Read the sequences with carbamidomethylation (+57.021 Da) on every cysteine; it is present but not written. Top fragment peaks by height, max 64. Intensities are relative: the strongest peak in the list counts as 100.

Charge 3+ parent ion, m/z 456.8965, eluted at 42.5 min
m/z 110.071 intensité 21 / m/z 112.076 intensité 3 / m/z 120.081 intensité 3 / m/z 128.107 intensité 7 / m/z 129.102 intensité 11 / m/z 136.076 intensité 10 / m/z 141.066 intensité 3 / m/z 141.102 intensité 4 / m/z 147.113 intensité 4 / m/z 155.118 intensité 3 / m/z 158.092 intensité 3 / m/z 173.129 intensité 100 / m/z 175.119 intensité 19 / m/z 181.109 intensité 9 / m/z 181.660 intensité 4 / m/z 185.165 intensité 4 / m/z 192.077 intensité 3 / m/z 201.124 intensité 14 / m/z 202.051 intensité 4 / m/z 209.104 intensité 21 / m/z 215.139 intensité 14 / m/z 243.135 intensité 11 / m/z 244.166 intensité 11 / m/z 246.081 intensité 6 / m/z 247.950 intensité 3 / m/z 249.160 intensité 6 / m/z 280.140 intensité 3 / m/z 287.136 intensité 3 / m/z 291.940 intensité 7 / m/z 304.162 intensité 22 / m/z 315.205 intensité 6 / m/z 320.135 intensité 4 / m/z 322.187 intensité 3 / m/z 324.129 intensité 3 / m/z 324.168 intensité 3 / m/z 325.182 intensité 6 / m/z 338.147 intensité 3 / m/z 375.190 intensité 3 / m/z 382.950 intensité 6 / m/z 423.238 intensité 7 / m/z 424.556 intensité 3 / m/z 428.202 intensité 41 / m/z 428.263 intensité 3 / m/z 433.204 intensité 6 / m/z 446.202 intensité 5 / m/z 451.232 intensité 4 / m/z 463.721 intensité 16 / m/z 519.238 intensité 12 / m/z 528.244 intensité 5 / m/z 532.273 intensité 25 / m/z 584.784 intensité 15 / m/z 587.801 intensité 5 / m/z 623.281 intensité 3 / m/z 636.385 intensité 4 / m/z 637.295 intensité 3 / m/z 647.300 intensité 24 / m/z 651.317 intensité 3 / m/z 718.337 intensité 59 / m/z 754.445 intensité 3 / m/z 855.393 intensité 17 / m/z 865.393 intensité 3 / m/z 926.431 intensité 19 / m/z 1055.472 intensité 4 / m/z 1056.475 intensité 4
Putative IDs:
- TVLEAHADVEER (99%)
Chemical formula: C57H93N17O22
Calculated monoisotopic mass: 1367.6681 Da
Explained intensity: 75%
Bond coverage: 10 of 11
Protein match: Uncharacterized protein Rv2633c (Rv2633c, P9WL59)
Species: Mycobacterium tuberculosis
Assigned peaks: 175.119 [y1]; 304.162 [y2]; 433.204 [y3]; 532.273 [y4]; 647.300 [y5]; 718.337 [y6]; 855.393 [y7]; 428.202 [y7^2]; 926.431 [y8]; 463.721 [y8^2]; 1055.472 [y9]; 528.244 [y9^2]; 584.784 [y10^2]; 201.124 [b2]; 158.092 [y1-NH3]; 287.136 [y2-NH3]; 519.238 [y9-H2O^2]; 173.129 [a2]; 181.109 [AH-CO internal]; 209.104 [AH internal]; 215.139 [LE-CO internal]; 243.135 [LE internal]; 280.140 [AHA internal]; 320.135 [EAH-H2O internal]; 324.129 [HAD internal]; 338.147 [EAH internal]; 451.232 [LEAH internal]; 110.071 [immonium H]; 1056.475 [y9 M+1]

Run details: The material is from Mycobacterium tuberculosis H37Rv. The digesting enzyme was trypsin. Source instrument: Orbitrap Eclipse.